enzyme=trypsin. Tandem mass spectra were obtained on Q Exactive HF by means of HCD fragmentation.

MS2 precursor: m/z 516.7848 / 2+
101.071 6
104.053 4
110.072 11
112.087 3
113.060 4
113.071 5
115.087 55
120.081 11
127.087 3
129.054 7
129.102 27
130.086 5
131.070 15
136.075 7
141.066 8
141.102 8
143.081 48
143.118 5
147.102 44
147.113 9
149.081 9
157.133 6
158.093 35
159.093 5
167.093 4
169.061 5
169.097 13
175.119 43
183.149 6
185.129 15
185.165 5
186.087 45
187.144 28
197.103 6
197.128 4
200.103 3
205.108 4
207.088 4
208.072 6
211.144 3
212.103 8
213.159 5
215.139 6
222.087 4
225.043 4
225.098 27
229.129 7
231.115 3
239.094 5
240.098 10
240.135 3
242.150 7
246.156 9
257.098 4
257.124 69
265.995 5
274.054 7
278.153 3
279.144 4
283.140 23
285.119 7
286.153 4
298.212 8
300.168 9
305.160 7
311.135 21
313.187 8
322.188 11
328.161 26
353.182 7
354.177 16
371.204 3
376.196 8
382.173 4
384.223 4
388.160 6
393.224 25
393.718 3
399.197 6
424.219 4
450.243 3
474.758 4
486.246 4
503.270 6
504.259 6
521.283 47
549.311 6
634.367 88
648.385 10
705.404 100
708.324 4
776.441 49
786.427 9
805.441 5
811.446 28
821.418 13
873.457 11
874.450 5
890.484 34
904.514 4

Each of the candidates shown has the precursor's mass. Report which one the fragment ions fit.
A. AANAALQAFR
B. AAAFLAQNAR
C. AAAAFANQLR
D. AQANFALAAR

A; AANAALQAFR.

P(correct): 99%
Fragment matches: 101.071 = Q immonium | 112.087 = R-NH3 immonium | 115.087 = a(2)+ | 120.081 = F immonium | 143.081 = b(2)+ | 157.133 = int. AL-CO | 158.093 = y(1)-NH3+ | 175.119 = y(1)+ | 185.129 = int. AL | 186.087 = int. AN | 200.103 = int. QA | 229.129 = a(3)+ | 240.098 = b(3)-NH3+ | 242.150 = int. LQ | 257.124 = b(3)+ | 300.168 = a(4)+ | 305.160 = y(2)-NH3+ | 311.135 = b(4)-NH3+ | 313.187 = int. ALQ | 322.188 = y(2)+ | 328.161 = b(4)+ | 371.204 = a(5)+ | 376.196 = y(3)-NH3+ | 382.173 = b(5)-NH3+ | 384.223 = int. AALQ | 393.224 = y(3)+ | 399.197 = b(5)+ | 503.270 = y(4)-H2O+ | 504.259 = y(4)-NH3+ | 521.283 = y(4)+ | 634.367 = y(5)+ | 705.404 = y(6)+ | 776.441 = y(7)+ | 873.457 = y(8)-NH3+ | 890.484 = y(8)+